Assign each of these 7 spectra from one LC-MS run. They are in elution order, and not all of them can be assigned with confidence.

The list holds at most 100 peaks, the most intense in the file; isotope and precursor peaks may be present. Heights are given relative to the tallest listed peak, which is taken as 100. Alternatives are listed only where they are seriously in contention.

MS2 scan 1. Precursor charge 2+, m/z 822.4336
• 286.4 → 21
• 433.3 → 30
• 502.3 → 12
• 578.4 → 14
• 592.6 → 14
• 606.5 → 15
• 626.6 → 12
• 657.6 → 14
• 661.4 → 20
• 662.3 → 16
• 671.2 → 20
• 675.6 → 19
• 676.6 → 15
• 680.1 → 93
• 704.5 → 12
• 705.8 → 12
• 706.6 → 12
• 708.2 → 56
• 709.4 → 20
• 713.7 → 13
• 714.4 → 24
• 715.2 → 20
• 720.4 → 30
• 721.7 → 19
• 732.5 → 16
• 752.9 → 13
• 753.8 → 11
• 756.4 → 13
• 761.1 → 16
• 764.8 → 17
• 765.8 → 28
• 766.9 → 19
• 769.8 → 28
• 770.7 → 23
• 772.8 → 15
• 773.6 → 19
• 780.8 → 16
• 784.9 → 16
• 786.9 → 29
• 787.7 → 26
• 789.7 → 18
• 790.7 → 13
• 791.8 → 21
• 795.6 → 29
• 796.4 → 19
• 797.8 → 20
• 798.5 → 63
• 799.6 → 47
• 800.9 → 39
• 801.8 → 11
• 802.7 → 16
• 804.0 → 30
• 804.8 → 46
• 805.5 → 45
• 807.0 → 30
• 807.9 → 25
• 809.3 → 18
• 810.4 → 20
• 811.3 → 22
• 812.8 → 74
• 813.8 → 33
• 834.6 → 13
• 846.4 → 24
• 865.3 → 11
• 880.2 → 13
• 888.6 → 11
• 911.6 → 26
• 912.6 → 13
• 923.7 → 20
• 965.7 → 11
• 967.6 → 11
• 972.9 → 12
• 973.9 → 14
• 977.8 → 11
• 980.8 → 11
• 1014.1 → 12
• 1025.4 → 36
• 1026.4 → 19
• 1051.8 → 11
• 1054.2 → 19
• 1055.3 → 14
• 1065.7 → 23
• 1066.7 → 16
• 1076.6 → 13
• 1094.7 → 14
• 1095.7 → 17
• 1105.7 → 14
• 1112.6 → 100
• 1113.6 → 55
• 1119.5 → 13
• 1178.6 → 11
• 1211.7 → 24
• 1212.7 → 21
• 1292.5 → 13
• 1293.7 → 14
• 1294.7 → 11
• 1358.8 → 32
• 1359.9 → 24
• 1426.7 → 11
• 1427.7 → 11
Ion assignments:
798.5 → y(7)
911.6 → y(8) +I
1025.4 → y(9) +N
1112.6 → y(10) +S
1211.7 → y(11) +V
606.5 → y(11)++
1358.8 → y(12) +F
680.1 → y(12)++
286.4 → b(2) +VW
433.3 → b(3) +F
1119.5 → b(10)
1426.7 → b(12) +H(cam)I
912.6 → y(8) isotope
1026.4 → y(9) isotope
1113.6 → y(10) isotope
1212.7 → y(11) isotope
1359.9 → y(12) isotope
1427.7 → b(12) isotope
Likeliest peptide: VWFVSNIDGTH(cam)IAK [0.60]; else VWFVSNID(cam)GTHIAK [0.15]

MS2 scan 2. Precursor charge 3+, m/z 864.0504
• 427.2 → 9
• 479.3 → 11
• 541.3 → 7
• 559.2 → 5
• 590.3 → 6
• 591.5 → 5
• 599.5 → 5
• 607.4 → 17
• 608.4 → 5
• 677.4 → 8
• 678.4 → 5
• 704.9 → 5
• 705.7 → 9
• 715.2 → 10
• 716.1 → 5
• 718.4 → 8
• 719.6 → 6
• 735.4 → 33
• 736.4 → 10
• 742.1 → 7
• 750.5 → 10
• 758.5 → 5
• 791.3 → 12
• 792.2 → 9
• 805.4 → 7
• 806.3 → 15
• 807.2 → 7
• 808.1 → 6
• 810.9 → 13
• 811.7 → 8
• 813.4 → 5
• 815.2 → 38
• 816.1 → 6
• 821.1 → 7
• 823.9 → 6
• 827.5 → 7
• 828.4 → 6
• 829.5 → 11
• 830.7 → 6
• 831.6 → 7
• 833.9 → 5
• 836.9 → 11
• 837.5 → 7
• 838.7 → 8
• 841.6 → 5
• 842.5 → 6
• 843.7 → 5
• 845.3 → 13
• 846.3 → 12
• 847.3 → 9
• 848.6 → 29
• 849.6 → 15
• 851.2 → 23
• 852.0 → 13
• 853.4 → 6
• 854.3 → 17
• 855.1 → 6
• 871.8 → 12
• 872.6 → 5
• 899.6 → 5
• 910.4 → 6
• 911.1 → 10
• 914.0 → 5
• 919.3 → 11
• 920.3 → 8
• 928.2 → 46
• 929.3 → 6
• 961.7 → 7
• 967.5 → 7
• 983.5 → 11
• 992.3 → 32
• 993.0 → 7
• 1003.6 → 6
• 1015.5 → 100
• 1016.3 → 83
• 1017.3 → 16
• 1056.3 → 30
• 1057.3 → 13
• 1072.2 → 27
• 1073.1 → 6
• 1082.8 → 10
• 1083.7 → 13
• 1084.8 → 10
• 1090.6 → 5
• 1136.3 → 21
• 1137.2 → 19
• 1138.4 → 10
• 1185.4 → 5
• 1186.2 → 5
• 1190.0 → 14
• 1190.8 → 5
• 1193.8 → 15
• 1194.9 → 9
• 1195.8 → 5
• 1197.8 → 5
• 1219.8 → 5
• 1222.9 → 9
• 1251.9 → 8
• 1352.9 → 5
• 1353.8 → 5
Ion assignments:
479.3 → y(4)
607.4 → y(5) +Q
735.4 → y(6) +Q
848.6 → y(7) +L
1090.6 → y(9) +EI
815.2 → b(15)++
928.2 → b(17)++ +IL
992.3 → b(18)++ +Q
1056.3 → b(19)++ +Q
1222.9 → b(22)++ +C(cam)DG
718.4 → y(6)-NH3
677.4 → b(13)-H2O++
983.5 → b(18)-H2O++
806.3 → b(8) or b(15)-H2O++
608.4 → y(5) isotope
736.4 → y(6) isotope
849.6 → y(7) isotope
Likeliest peptide: N(deam)ASNPLAHYDDTAEEILQQC(cam)DGK [0.60]; else NASN(deam)PLAHYDDTAEEILQQC(cam)DGK [0.35]

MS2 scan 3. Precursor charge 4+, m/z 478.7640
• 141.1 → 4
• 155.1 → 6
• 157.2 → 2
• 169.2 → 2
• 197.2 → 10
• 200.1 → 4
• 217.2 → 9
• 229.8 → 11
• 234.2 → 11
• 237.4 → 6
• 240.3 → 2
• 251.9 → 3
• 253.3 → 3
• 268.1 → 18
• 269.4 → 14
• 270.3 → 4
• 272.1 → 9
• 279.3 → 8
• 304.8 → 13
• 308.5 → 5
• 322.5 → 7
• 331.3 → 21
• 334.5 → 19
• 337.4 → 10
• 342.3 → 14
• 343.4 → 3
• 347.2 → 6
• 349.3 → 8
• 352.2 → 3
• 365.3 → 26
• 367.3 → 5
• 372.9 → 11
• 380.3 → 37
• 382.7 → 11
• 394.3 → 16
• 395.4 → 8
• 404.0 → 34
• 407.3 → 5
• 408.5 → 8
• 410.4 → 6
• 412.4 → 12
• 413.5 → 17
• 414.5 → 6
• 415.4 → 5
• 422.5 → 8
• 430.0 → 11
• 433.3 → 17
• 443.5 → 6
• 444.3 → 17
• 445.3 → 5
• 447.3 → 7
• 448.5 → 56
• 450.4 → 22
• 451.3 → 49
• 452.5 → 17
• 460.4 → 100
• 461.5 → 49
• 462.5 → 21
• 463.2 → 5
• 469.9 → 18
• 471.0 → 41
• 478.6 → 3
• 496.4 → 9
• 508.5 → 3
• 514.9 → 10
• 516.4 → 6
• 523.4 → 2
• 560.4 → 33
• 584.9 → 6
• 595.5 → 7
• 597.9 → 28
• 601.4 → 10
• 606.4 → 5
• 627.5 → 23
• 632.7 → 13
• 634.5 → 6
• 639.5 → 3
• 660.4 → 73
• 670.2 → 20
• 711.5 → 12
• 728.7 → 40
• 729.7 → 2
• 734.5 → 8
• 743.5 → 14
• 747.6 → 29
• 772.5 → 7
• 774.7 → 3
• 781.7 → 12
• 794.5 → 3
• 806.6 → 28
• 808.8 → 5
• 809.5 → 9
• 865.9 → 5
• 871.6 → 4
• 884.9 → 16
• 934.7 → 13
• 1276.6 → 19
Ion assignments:
444.3 → y(4)
394.3 → y(7)++ +LTE
508.5 → y(9)++ +DI
342.3 → b(3) +EVL
448.5 → b(9)++
670.2 → b(13)++
734.5 → b(14)++ +E
445.3 → y(4) isotope
Likeliest peptide: EVLGDAVPDDILTEAILK as its M+1 isotope [0.40]

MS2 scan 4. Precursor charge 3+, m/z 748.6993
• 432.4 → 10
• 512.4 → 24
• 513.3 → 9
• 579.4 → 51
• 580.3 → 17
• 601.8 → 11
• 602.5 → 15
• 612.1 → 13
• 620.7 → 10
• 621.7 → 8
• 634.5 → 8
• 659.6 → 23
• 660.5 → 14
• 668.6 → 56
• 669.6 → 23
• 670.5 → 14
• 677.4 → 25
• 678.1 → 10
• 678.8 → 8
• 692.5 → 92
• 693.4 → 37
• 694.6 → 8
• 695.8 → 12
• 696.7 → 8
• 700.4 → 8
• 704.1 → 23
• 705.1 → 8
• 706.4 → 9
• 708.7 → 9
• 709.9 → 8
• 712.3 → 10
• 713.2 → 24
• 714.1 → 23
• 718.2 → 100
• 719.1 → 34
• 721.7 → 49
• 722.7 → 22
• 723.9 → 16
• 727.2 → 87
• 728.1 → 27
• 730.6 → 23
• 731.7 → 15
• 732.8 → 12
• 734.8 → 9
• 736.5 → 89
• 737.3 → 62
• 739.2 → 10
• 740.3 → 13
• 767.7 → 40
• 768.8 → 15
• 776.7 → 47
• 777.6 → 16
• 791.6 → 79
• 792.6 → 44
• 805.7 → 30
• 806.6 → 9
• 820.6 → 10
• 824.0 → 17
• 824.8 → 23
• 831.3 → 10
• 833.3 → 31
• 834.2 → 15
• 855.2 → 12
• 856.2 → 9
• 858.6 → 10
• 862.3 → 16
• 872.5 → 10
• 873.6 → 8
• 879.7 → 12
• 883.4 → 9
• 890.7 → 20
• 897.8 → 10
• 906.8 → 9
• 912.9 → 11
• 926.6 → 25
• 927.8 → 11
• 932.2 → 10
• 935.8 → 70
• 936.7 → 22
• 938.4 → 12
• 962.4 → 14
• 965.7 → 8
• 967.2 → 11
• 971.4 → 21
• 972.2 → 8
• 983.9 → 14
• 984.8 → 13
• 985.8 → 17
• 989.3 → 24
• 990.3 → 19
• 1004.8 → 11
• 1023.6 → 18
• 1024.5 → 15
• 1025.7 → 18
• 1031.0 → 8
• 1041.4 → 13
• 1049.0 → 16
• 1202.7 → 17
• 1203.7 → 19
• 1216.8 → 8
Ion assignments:
432.4 → y(3) +EQR
579.4 → y(4) +F
692.5 → y(5) +L
791.6 → y(6) +V
890.7 → y(7) +V
1203.7 → y(10) +PTN(deam)
602.5 → y(10)++
858.6 → y(14)++
932.2 → y(15)++ +F
926.6 → b(7)
1041.4 → b(8) +D
620.7 → b(10)++ +PT
678.1 → b(11)++ +N(deam)
833.3 → b(14)++ +VVL
1023.6 → b(8)-H2O
580.3 → y(4) isotope
693.4 → y(5) isotope
792.6 → y(6) isotope
927.8 → b(7) isotope
Likeliest peptide: EHDFFHLDPTN(deam)VVLFEQR [0.70]

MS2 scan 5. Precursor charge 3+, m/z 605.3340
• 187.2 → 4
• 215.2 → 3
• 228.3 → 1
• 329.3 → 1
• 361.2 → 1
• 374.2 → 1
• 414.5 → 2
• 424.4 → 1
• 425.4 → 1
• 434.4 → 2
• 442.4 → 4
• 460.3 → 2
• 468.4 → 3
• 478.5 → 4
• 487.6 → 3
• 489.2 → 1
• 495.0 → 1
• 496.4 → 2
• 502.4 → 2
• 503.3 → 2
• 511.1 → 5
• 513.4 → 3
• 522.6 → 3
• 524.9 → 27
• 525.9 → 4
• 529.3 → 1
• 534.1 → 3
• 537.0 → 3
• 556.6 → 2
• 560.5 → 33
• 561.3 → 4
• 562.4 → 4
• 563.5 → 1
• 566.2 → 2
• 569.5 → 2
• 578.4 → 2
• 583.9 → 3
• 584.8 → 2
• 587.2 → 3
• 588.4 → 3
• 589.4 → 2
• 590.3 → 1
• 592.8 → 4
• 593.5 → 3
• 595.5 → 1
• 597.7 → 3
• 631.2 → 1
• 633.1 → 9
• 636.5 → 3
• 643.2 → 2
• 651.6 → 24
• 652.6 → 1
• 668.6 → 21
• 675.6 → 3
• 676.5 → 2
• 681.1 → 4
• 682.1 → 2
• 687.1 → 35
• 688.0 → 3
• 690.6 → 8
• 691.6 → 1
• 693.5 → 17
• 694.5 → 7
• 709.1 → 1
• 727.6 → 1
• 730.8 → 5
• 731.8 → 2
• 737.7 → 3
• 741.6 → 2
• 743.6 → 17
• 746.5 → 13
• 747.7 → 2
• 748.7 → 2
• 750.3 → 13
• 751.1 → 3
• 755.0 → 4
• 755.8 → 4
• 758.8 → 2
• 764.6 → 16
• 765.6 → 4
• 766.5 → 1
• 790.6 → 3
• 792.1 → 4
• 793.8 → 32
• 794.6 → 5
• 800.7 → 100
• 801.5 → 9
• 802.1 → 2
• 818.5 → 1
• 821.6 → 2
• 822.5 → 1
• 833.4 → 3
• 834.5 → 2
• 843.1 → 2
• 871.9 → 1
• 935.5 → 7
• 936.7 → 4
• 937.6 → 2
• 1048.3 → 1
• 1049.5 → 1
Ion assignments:
764.6 → y(5)
524.9 → y(8)++ +GNL
668.6 → b(5)
746.5 → y(5)-H2O
651.6 → b(5)-NH3
652.6 → b(5)-NH3 isotope
747.7 → y(5)-H2O isotope
Likeliest peptide: QRNRLPGNLFQQWR as its M+1 isotope [0.45]; else TLNLAGNFLESLSGLHK [0.20]; else QRN(deam)RLPGNLFQQWR [0.05]

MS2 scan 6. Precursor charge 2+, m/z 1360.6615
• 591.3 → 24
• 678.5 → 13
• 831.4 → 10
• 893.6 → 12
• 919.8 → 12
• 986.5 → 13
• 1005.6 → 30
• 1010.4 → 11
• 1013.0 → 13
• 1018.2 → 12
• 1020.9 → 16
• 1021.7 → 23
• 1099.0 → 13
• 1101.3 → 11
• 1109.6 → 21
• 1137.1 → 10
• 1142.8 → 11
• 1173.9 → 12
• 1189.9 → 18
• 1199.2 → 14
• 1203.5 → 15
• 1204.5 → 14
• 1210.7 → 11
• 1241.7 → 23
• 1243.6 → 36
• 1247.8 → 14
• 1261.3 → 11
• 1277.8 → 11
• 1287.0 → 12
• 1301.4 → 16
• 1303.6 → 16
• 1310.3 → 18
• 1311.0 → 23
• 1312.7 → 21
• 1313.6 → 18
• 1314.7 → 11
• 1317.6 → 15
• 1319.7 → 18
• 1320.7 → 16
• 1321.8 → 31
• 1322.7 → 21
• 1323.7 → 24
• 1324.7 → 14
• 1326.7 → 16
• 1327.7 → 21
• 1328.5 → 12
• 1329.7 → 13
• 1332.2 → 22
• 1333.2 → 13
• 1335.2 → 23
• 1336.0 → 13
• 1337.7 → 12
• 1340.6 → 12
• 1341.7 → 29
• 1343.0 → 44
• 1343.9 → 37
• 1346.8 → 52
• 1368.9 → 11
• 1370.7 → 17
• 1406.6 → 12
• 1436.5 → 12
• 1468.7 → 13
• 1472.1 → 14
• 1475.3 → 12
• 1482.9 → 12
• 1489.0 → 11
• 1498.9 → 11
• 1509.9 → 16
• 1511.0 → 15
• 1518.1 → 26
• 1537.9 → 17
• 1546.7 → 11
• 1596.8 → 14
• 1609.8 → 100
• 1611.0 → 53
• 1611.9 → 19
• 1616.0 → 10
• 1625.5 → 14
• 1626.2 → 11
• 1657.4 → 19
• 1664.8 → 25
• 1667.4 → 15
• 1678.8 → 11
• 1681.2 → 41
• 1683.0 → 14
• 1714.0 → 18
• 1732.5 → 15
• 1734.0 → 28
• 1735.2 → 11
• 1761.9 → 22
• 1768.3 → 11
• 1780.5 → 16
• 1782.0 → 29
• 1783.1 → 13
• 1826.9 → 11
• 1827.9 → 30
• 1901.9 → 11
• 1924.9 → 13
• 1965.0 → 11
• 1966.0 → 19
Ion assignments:
591.3 → y(5)
1005.6 → y(8) +LWD
1241.7 → y(10) +HV
1312.7 → y(11) +A
1609.8 → y(14) +PSL
1681.2 → y(15) +A
1782.0 → y(16) +T
1142.8 → y(20)++
1199.2 → y(21)++ +L
678.5 → b(6)
1109.6 → b(10)
1406.6 → b(13) +PSL
1714.0 → b(16) +AHV
1826.9 → b(17) +L
1596.8 → b(15)-H2O
1010.4 → a(9)
1313.6 → y(11) isotope
1611.0 → y(14) isotope
1783.1 → y(16) isotope
Likeliest peptide: FSSLQDMQTAPSLAHVLWDDLSEK as its M+2 isotope [0.99]

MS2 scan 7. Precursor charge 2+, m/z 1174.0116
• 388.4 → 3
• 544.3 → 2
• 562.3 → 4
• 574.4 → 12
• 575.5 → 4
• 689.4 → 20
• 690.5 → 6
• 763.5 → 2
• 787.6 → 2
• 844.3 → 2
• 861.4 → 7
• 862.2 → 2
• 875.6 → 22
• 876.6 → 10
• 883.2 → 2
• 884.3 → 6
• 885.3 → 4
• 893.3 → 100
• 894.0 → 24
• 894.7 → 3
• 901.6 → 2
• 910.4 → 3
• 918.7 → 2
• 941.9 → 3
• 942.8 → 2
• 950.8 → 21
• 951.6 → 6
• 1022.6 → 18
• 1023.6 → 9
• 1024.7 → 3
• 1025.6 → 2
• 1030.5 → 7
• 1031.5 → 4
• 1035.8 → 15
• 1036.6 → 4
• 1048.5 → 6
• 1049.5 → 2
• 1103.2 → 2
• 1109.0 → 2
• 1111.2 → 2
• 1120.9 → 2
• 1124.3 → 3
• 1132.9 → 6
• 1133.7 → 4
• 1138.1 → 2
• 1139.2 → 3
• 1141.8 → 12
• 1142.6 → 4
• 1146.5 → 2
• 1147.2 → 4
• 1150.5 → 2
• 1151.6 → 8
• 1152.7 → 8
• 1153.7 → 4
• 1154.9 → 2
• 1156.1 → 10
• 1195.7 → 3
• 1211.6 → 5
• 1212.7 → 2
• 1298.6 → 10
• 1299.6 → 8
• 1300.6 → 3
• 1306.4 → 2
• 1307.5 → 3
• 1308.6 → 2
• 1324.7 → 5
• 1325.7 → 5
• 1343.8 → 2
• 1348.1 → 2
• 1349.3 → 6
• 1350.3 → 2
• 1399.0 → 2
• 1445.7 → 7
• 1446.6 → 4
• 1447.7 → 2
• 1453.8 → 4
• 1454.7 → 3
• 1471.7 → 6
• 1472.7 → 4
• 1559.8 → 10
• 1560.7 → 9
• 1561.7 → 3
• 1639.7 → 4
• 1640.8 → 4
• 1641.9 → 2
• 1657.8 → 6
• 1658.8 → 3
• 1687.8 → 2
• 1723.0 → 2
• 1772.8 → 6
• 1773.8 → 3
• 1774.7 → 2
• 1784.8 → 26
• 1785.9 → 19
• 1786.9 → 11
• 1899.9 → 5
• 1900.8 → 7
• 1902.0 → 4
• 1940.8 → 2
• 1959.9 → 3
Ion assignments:
388.4 → y(4)
574.4 → y(5) +W
689.4 → y(6) +D
875.6 → y(7) +W
1022.6 → y(8) +F
1151.6 → y(9) +E
1298.6 → y(10) +F
1445.7 → y(11) +M(ox)
1559.8 → y(12) +N
1687.8 → y(13) +Q
1784.8 → y(14) +P
893.3 → y(14)++
1899.9 → y(15) +D
950.8 → y(15)++
1035.8 → y(17)++ +GI
562.3 → b(5)
901.6 → b(8) +PQN
1048.5 → b(9) +M(ox)
1195.7 → b(10) +F
1324.7 → b(11) +E
1471.7 → b(12) +F
1657.8 → b(13) +W
1772.8 → b(14) +D
544.3 → b(5)-H2O
1030.5 → b(9)-H2O
1453.8 → b(12)-H2O
1639.7 → b(13)-H2O
1940.8 → b(15)-H2O
575.5 → y(5) isotope
690.5 → y(6) isotope
876.6 → y(7) isotope
1023.6 → y(8) isotope
1049.5 → b(9) isotope
1299.6 → y(10) isotope
1325.7 → b(11) isotope
1446.6 → y(11) isotope
1472.7 → b(12) isotope
1560.7 → y(12) isotope
1658.8 → b(13) isotope
1773.8 → b(14) isotope
1785.9 → y(14) isotope
1900.8 → y(15) isotope
Likeliest peptide: EFGIDPQNM(ox)FEFWDWVGGR as its M+1 isotope [0.90]

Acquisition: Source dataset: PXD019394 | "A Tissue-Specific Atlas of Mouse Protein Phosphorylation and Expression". Organism(s): Mus musculus. Part of a tissue atlas of mouse protein expression and phosphorylation across nine tissues. These runs hold brain protein expression profiled by GeLC-MS, with 12 gel slices, and testis phosphoproteome profiled by SCX fractionation and IMAC enrichment, with 12 fractions each injected twice. Sample details: run type: fraction series; material: brain; extract: whole proteome, in-gel tryptic digest; fraction: 7. Cleavage enzyme: trypsin. Acquisition details: instrument LTQ Orbitrap, fragmentation CID. The fragment scans are low resolution (about ±0.5 m/z).